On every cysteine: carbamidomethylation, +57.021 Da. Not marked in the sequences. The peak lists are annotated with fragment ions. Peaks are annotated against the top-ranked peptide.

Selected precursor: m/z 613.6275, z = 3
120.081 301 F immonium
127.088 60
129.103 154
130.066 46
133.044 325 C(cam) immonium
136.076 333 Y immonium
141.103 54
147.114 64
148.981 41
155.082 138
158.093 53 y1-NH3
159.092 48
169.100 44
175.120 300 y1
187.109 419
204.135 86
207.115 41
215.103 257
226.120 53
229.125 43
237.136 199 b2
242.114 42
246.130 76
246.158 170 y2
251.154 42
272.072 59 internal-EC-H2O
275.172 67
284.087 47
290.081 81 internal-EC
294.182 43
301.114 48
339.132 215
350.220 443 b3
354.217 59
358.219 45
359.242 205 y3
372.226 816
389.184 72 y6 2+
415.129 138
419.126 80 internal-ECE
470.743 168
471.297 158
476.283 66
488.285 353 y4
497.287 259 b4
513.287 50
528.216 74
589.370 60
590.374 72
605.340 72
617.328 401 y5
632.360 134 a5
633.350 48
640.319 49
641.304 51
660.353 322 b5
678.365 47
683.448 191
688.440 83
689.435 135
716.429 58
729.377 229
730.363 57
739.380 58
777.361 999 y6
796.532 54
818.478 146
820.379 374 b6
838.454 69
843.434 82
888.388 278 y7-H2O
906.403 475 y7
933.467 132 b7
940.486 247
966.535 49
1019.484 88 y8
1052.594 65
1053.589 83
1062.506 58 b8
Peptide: VHLFYCLECEELAR
ID confidence: firm, 99%
Monoisotopic mass: 1837.8491 Da
Precursor error: +6.3 ppm
Share of listed intensity explained: 53%
Bond coverage: 12 of 13
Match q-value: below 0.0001
Source protein: Ribose-phosphate pyrophosphokinase 4 (PRS4, Q680A5)
Stretches of unproven order: V1-H2

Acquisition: The analysed material came from Arabidopsis thaliana. Experimental condition: strain: Col-0; genotype: wild type; material: seedlings (cotyledons); treatment: lincomycin; time: 6 days after sowing; extract: soluble protein fraction. Proteins were proteolysed with trypsin. Data acquired on Q Exactive.